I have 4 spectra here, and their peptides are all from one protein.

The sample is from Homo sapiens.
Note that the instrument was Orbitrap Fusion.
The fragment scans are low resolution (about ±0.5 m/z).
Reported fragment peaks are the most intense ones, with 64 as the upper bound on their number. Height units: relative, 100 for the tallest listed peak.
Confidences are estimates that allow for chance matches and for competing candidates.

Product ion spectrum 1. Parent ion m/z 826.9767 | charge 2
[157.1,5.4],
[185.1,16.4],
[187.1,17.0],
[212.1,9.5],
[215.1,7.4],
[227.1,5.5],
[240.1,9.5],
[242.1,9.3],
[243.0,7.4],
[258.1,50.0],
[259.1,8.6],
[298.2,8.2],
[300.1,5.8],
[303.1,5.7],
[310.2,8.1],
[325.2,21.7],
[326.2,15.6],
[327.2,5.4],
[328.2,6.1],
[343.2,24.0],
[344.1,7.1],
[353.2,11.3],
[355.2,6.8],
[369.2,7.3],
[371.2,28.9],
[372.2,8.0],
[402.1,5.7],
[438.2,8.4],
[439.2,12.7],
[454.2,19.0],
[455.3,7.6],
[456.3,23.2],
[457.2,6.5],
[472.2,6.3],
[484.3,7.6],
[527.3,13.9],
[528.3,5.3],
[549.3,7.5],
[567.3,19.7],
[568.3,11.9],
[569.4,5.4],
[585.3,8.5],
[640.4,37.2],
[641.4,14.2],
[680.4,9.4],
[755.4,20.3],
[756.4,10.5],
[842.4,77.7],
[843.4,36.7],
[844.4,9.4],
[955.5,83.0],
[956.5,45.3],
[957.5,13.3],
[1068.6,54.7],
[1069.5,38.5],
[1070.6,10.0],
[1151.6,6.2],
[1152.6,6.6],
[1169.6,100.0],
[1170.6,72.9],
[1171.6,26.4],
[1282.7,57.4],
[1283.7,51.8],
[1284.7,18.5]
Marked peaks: 1169.6 (y11); 955.5 (y9); 842.4 (y8); 1170.6 (y11 isotope); 1282.7 (y12); 1068.6 (y10); 1283.7 (y12 isotope); 258.1 (b3); 956.5 (y9 isotope); 1069.5 (y10 isotope); 640.4 (y6); 843.4 (y8 isotope); 371.2 (b4); 343.2 (a4); 456.3 (y4); 755.4 (y7); 567.3 (b6-H2O); 1284.7 (b13); 187.1 (b2); 185.1 (y1); 641.4 (y6 isotope); 527.3 (y5); 439.2 (y4-NH3); 353.2 (b4-H2O); 756.4 (y7 isotope); 240.1 (b3-H2O); 680.4 (b7-H2O); 585.3 (b6); 438.2 (y4-H2O); 298.2 (y2); 372.2 (b4 isotope); 484.3 (b5); 369.2 (y3); 1152.6 (y11-NH3); 457.2 (y4 isotope); 1151.6 (y11-H2O); 528.3 (y5 isotope)
Interpretation: EGAILTLLSDIASALR(+10.01), high

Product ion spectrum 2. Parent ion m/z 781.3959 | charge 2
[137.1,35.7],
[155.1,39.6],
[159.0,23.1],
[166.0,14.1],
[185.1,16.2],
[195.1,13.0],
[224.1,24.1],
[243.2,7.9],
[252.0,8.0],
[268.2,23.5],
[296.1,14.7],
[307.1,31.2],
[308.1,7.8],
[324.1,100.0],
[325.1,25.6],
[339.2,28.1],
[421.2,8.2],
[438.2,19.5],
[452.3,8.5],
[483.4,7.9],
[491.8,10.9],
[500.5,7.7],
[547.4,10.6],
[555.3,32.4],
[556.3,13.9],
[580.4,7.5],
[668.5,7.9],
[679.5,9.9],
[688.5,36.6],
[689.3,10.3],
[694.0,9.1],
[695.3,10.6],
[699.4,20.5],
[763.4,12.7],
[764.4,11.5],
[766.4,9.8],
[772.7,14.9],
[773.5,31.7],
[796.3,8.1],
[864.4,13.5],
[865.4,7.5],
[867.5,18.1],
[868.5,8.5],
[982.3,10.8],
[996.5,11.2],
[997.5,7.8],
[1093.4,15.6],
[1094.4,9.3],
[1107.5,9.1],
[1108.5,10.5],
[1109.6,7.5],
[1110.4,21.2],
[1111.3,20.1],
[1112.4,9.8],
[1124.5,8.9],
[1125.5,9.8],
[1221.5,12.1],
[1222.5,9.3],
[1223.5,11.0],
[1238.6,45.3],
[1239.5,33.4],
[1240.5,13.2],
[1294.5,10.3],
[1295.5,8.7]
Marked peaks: 324.1 (b2); 1238.6 (y11); 155.1 (y1); 688.5 (y12++); 137.1 (y1-H2O); 1239.5 (y11 isotope); 339.2 (y3); 268.2 (y2); 1110.4 (b9); 438.2 (b3); 867.5 (y8); 1093.4 (b9-NH3); 296.1 (a2); 996.5 (y9); 1223.5 (b10); 491.8 (b8++); 982.3 (b8); 695.3 (b5); 1294.5 (b11); 679.5 (y12-H2O++); 766.4 (y7); 1094.4 (b9-NH3 isotope); 1107.5 (y10-NH3); 1124.5 (y10); 1295.5 (b11 isotope); 452.3 (y4); 868.5 (y8 isotope); 421.2 (b3-NH3); 796.3 (b6); 997.5 (y9 isotope); 580.4 (y5)
Interpretation: WHNQETGEQIAIK(+8.01), high

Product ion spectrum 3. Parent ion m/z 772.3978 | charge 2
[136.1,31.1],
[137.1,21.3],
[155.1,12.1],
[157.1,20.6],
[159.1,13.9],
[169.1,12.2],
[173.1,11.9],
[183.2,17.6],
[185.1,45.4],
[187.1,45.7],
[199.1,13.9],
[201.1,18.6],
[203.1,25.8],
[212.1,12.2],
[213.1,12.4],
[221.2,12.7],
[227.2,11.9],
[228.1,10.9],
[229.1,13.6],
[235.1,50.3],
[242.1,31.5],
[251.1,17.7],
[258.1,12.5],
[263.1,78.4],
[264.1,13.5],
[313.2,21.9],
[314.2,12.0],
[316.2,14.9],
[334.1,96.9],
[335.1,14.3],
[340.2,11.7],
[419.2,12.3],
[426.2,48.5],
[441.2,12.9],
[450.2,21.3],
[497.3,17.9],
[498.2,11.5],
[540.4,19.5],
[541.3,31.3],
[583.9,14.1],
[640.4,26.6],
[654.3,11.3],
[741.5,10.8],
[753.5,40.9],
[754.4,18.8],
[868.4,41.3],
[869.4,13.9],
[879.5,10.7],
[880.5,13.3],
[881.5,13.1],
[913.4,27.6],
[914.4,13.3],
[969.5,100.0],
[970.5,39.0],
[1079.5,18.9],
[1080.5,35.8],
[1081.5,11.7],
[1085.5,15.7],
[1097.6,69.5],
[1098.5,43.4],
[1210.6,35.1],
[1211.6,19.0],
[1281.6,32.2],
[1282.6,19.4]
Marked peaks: 969.5 (y8); 334.1 (b3); 263.1 (b2); 1097.6 (y9); 235.1 (a2); 426.2 (y3); 185.1 (y1); 1098.5 (y9 isotope); 868.4 (y7); 753.5 (y6); 970.5 (y8 isotope); 1080.5 (y9-NH3); 1210.6 (y10); 1281.6 (y11); 541.3 (y4); 640.4 (y5); 313.2 (y2); 1282.6 (y11 isotope); 1211.6 (y10 isotope); 754.4 (y6 isotope); 316.2 (b3-H2O); 869.4 (y7 isotope); 419.2 (a4); 1081.5 (y9-NH3 isotope)
Interpretation: MMALQTDIVDLQR(+10.01), high

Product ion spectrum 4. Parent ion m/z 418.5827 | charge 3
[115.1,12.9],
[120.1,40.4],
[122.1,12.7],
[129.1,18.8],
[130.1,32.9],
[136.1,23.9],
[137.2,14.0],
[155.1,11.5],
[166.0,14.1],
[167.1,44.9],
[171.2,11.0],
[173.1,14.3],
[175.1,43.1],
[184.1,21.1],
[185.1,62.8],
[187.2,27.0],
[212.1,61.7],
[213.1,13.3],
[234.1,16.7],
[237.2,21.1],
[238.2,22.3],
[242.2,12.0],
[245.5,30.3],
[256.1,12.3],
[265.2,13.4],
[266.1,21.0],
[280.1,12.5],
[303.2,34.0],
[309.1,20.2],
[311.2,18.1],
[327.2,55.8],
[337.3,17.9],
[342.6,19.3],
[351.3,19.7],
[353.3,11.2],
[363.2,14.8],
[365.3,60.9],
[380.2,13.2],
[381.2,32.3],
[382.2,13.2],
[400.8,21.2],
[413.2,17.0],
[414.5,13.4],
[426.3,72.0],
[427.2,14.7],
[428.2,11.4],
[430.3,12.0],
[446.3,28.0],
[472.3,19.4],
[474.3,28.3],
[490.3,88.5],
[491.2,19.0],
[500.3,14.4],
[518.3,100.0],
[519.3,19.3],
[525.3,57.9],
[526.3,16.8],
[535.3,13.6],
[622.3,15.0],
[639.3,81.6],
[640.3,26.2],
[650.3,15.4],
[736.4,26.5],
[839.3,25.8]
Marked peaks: 518.3 (b4); 639.3 (y6); 426.3 (y4); 185.1 (y1); 365.3 (b6++); 525.3 (y5); 327.2 (y3); 167.1 (y1-H2O); 381.2 (b3); 736.4 (y7); 640.3 (y6 isotope); 238.2 (y2-H2O); 309.1 (y3-H2O); 519.3 (b4 isotope); 526.3 (y5 isotope); 622.3 (y6-NH3); 363.2 (b3-H2O or y10+++); 427.2 (y4 isotope); 500.3 (b4-H2O or b9++); 535.3 (b10++ or y10-H2O++); 280.1 (b2); 256.1 (y2); 353.3 (a3)
Interpretation: R(+10.01)LTHPNVVAAR(+10.01), high

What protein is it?
Inhibitor of nuclear factor kappa-B kinase subunit beta (IKBKB, O14920).

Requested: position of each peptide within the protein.
WHNQETGEQIAIK (32-44), RLTHPNVVAAR (67-77), EGAILTLLSDIASALR (119-134), MMALQTDIVDLQR (537-549).

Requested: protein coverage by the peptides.
53 of 756 amino acid residues (7%).